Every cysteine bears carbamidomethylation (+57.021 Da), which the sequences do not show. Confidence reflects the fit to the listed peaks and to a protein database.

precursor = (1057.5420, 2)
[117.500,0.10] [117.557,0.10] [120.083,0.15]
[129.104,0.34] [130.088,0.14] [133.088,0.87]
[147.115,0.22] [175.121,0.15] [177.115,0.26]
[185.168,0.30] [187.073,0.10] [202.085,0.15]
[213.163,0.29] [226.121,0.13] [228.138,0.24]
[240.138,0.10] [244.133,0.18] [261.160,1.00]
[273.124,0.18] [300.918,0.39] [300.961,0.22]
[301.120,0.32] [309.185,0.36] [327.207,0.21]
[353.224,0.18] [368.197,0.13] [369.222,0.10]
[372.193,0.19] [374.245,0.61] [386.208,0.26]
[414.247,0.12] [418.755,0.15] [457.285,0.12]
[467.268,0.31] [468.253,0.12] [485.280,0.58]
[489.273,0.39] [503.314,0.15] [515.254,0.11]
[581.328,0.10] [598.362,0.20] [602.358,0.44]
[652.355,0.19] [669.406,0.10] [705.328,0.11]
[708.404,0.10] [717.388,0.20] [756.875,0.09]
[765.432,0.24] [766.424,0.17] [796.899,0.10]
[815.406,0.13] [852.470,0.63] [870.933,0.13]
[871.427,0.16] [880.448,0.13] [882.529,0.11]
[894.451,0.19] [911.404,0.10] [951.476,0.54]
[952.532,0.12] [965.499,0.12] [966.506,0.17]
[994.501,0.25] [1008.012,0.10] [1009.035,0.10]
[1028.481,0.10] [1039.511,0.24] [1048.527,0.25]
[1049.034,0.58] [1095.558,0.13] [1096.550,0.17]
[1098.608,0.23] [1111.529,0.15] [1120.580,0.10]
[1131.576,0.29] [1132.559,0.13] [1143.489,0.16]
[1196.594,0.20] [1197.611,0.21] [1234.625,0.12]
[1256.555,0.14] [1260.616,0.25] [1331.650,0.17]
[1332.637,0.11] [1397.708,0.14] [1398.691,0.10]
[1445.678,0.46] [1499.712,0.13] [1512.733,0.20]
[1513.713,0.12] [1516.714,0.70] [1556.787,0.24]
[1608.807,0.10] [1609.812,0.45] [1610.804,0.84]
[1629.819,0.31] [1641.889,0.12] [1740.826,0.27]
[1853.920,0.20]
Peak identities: 129.104 y1-H2O+, 130.088 y1-NH3+, 147.115 y1+, 185.168 a2+, 202.085 int(NS), 213.163 b2+, 228.138 int(LN), 244.133 y2-NH3+, 261.160 y2+, 273.124 int(NSA), 327.207 b3+, 374.245 y3+, 386.208 int(LNSA), 414.247 b4+, 457.285 a5+, 467.268 b5-H2O+, 468.253 b5-NH3+, 485.280 b5+, 489.273 y4+, 581.328 b6-NH3+, 598.362 b6+, 602.358 y5+, 669.406 b7+, 717.388 y6+, 756.875 b14++, 765.432 b8-H2O+, 766.424 b8-NH3+, 815.406 y14++, 870.933 b16++, 871.427 b16++ isotope, 880.448 y7+, 894.451 y16++, 951.476 y17++, 965.499 b10-H2O+, 966.506 b10-NH3+, 994.501 y8+, 1008.012 y18++, 1048.527 precursor-H2O++, 1049.034 precursor-NH3++, 1120.580 b11+, 1131.576 y9+, 1234.625 b12+, 1260.616 y10+, 1331.650 y11+, 1397.708 b13+, 1445.678 y12+, 1499.712 y13-NH3+, 1512.733 b14+, 1516.714 y13+, 1608.807 b15-NH3+, 1629.819 y14+, 1740.826 b16+, 1853.920 b17+
Best hit: VLNSAIANAEHNYDLDINK
P(correct): 99%
Competing matches: none in contention
Modifications: none; Elemental formula: C91H144N26O32; Calculated mass: 2113.0440 Da; Mass error: +12.0 ppm; Backbone bonds with an ion: 18 of 18; Protein match: Large ribosomal subunit protein uL22 (rplV, A0A1D2LCI4); Taxon: Brochothrix thermosphacta; Order taken from the database: none

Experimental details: Sample conditions: material: bacterial cells; medium: meat simulation medium; time: exponential growth phase. Digestion enzyme: trypsin. Fragmentation by HCD; spectra measured on Q Exactive HF-X.